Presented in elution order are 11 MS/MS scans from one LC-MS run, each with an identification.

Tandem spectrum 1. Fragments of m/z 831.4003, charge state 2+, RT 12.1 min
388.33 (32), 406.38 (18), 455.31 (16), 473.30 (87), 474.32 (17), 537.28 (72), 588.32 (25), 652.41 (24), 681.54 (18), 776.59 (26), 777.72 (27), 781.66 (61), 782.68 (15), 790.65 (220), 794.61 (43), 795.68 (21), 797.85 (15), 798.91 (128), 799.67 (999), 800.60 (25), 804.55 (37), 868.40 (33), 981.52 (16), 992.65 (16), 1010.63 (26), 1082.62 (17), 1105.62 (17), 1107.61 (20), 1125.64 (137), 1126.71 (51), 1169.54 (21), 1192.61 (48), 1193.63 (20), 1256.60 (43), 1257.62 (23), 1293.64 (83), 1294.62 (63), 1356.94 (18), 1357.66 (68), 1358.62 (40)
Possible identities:
1) (+304.21)-TSSTLSEDQM(+15.99)SR	99%
Fragment annotation: b8 (1125.64), y4 (537.28), b8 isotope (1126.71), b5 (794.61), y11 (1256.60), y7 (868.40), b5-H2O (776.59), b7 (1010.63), y5 (652.41), y11 isotope (1257.62), b5 isotope (795.68), y10 (1169.54), b8-H2O (1107.61), b1 (406.38)

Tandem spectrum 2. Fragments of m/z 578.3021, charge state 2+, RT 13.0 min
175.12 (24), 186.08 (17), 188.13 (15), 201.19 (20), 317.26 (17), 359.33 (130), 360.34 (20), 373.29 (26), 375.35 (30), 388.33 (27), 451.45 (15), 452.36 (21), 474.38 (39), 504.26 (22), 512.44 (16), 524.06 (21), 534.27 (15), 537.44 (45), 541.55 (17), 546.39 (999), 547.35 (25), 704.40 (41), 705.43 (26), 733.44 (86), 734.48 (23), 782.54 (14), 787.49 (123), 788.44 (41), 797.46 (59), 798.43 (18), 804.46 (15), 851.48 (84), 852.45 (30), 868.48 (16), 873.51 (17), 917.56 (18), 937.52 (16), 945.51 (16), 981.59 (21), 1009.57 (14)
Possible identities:
1) (+304.21)-M(+15.99)TEDALR	90%
Fragment annotation: y3 (359.33), b5-NH3 (851.48), b4 (797.46), y6 (704.40), y4 (474.38), b5-NH3 isotope (852.45), y1 (175.12), b1 (452.36), b6 (981.59), y3 isotope (360.34), b4 isotope (798.43), b5 (868.48)

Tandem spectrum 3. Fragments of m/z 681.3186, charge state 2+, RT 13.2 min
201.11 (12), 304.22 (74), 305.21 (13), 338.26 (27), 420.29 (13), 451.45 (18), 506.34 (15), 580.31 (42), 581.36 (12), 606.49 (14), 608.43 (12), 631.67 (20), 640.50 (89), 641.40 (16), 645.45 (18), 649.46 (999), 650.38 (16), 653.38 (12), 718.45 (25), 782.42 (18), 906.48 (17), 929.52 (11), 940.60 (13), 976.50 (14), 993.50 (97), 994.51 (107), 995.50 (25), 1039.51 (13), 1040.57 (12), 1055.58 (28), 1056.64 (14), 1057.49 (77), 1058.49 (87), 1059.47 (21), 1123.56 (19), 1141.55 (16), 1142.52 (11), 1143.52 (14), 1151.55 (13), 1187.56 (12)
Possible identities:
1) (+304.21)-SNM(+15.99)EFEER	90%
Fragment annotation: b6 (1058.49), y2 (304.22), y4 (580.31), b6 isotope (1059.47), b4 (782.42), b7 (1187.56), y4 isotope (581.36), b5 (929.52)

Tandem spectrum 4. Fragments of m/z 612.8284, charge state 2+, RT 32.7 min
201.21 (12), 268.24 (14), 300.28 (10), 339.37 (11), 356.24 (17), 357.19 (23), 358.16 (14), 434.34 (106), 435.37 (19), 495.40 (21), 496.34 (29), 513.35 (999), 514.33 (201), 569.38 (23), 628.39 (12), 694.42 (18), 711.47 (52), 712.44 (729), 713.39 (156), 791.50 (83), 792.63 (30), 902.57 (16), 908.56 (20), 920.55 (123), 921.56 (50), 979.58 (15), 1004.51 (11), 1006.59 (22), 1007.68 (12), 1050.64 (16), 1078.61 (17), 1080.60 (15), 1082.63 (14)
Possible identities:
1) (+304.21)-EYDPVAAR	99%
Fragment annotation: y5 (513.35), b3 (712.44), y5 isotope (514.33), b3 isotope (713.39), b1 (434.34), y7 (791.50), y7 isotope (792.63), y5-NH3 (496.34), a2 (569.38), y5-H2O (495.40), b5 (908.56), b1 isotope (435.37), b3-H2O (694.42), b7 (1050.64), b6 (979.58)

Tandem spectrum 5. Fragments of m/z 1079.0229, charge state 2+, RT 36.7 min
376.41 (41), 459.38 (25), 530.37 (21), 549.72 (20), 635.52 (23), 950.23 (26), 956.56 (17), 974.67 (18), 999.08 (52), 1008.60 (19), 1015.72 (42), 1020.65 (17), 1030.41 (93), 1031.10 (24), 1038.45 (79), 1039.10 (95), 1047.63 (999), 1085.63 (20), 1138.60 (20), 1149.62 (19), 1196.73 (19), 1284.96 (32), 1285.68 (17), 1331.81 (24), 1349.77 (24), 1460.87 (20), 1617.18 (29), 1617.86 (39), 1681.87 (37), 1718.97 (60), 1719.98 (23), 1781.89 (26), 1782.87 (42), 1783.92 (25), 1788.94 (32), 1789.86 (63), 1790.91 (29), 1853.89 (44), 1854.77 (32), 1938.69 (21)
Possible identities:
1) (+304.21)-ATASSSAQEM(+15.99)EQQLAER	90%
Fragment annotation: b15 (1853.89), b14 (1782.87), b1 (376.41), b15 isotope (1854.77), y16 (1781.89), b2-H2O (459.38), b14 isotope (1783.92), y11-NH3 (1331.81), b4 (635.52), b3-H2O (530.37), b8 (1008.60), y9 (1149.62)

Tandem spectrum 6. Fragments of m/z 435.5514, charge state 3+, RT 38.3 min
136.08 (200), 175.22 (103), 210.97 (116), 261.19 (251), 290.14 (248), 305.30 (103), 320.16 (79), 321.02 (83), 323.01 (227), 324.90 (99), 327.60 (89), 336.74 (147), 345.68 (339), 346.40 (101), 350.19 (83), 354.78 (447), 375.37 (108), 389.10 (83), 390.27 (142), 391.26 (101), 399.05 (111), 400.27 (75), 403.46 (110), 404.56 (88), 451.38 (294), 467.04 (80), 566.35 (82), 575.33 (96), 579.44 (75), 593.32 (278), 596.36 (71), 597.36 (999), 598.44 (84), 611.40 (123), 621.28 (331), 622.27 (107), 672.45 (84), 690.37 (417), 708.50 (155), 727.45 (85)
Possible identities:
1) (+304.21)-EYPSSFDR	95%
Fragment annotation: b2 (597.36), y6 2+ (354.78), y5-H2O (593.32), y2 (290.14), Imm-Y (136.08), y6 (708.50), y5 (611.40), y1 (175.22), b2 isotope (598.44), b2-H2O (579.44)

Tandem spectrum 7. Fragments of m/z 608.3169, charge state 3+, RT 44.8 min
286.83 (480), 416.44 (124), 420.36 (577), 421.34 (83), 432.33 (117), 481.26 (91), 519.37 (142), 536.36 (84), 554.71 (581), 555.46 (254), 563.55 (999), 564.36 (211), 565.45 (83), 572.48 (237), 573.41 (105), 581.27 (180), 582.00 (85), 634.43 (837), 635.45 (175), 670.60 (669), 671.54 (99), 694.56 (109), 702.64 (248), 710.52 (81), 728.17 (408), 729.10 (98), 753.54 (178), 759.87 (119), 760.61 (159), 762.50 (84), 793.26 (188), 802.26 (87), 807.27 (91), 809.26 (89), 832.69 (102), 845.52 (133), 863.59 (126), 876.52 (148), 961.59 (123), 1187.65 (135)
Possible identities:
1) (+304.21)-DVDQNLM(+15.99)DRLQR	99%
Fragment annotation: b3 (634.43), b1 (420.36), y4 2+ (286.83), y11 2+ (702.64), y4 (572.48), b3 isotope (635.45), b5 (876.52), b2 (519.37), y3 (416.44), y4 isotope (573.41), b4 (762.50), b1 isotope (421.34)

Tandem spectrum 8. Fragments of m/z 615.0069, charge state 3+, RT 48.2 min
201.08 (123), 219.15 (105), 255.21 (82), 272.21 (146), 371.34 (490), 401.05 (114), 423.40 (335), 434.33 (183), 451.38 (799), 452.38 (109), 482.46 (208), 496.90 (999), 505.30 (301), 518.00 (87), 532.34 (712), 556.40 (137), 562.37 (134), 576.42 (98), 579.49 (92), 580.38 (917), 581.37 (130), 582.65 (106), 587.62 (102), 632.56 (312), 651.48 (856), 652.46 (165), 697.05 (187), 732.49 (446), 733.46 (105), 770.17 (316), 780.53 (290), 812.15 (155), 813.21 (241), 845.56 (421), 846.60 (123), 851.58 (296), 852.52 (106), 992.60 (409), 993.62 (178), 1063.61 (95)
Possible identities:
1) (+304.21)-EAVQLM(+15.99)AEAEK(+304.21)	99%
Fragment annotation: b6 2+ (496.90), y2 (580.38), y3 (651.48), y1 (451.38), b7 2+ (532.34), b4 (732.49), b5 (845.56), b6 (992.60), b5 2+ (423.40), b9 2+ (632.56), b2 (505.30), y5 (851.58), y4 (780.53), b1 (434.33), b6 isotope (993.62), y3 isotope (652.46), y7 2+ (556.40), y2-H2O (562.37), y2 isotope (581.37), b5 isotope (846.60), y1 isotope (452.38), y5 isotope (852.52), b4 isotope (733.46), a3 (576.42), b7 (1063.61)

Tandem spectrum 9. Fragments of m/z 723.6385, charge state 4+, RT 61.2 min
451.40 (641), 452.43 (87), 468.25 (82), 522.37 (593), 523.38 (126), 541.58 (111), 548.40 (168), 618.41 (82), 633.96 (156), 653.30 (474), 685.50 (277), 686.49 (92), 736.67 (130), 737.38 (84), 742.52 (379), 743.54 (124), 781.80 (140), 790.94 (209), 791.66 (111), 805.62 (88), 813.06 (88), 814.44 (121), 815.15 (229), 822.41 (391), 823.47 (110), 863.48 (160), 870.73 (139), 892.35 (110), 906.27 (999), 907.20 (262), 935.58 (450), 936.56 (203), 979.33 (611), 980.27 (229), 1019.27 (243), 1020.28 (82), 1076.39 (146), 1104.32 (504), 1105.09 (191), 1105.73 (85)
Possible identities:
1) (+304.21)-DEC(+57.02)LLPC(+57.02)K(+304.21)DAPELGYAK(+304.21)	99%
Fragment annotation: b10 2+ (906.27), y1 (451.40), y12 2+ (979.33), y2 (522.37), b14 2+ (1104.32), y12 3+ (653.30), b5 (935.58), b4 (822.41), y4 (742.52), y3 (685.50), b12 2+ (1019.27), b5 isotope (936.56), b9 2+ (870.73), y2 isotope (523.38), y4 isotope (743.54), y7 2+ (541.58), b4 isotope (823.47), y3 isotope (686.49), b8 2+ (813.06), y1 isotope (452.43)

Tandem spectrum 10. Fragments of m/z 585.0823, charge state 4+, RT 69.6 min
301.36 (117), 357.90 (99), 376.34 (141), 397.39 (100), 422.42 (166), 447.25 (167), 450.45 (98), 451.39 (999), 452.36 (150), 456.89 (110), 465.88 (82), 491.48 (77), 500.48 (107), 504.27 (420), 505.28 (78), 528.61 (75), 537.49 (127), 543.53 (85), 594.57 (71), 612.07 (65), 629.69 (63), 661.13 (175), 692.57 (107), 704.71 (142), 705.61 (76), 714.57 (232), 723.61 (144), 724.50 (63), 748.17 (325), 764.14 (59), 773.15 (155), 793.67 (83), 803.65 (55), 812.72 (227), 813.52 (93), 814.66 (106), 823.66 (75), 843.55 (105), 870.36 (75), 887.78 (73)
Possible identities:
1) (+304.21)-AAGPLESSGIEEVTQLK(+304.21)	99%
Fragment annotation: y1 (451.39), b3 (504.27), y11 2+ (748.17), b5 or b12-H2O 2+ (714.57), y12 2+ (812.72), y9 2+ (661.13), b2 (447.25), b13 2+ (773.15), y1 isotope (452.36), b12 2+ (723.61), y10 2+ (704.71), b1 (376.34), b4 2+ (301.36), y3 (692.57), b8-H2O 2+ (500.48), b14-H2O 2+ (814.66), b6 (843.55), y4 2+ (397.39), b5 2+ (357.90), y4 (793.67), b3 isotope (505.28), b14 2+ (823.66), b15 2+ (887.78), b10 2+ (594.57), b13-H2O 2+ (764.14), y12-H2O 2+ (803.65)

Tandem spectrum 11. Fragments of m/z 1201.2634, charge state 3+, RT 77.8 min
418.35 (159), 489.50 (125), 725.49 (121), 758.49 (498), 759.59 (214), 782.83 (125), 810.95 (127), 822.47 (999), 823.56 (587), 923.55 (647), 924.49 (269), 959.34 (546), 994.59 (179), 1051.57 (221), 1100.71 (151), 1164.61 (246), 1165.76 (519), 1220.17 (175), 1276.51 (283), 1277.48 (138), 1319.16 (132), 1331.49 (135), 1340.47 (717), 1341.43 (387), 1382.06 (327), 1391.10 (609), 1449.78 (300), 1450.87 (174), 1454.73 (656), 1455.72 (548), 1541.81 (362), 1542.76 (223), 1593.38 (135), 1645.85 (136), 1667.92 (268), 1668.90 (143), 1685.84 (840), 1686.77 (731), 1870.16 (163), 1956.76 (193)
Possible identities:
1) (+304.21)-IASSSSENNFLSGSPSSPVGDILQTPQFQM(+15.99)R	99%
Fragment annotation: y6 (822.47), b14 (1685.84), b14 isotope (1686.77), b24 2+ (1340.47), b11 (1454.73), y7 (923.55), b25 2+ (1391.10), y6 isotope (823.56), b11 isotope (1455.72), y17 2+ (959.34), b12 (1541.81), b25-H2O 2+ (1382.06), y12 (1449.78), b23 2+ (1276.51), y7 isotope (924.49), b14-H2O (1667.92), y9 (1164.61), b12 isotope (1542.76), y8 (1051.57), y12 isotope (1450.87), b1 (418.35), b14-H2O isotope (1668.90), y14 (1645.85), b24-H2O 2+ (1331.49), b2 (489.50), y5 or y12 2+ (725.49)

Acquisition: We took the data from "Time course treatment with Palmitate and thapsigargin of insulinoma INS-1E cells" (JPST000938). Species sampled: Rattus rattus. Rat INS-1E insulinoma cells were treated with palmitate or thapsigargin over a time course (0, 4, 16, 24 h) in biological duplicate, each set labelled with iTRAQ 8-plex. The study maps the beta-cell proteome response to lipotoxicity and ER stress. Recorded for this sample: material: INS-1E insulinoma cells; strain: INS-1E. Proteolysis: trypsin. The peptide ions were fragmented by CID; the mass spectrometer was LTQ Orbitrap Velos. MS2 resolution: low (0.5 m/z tolerance).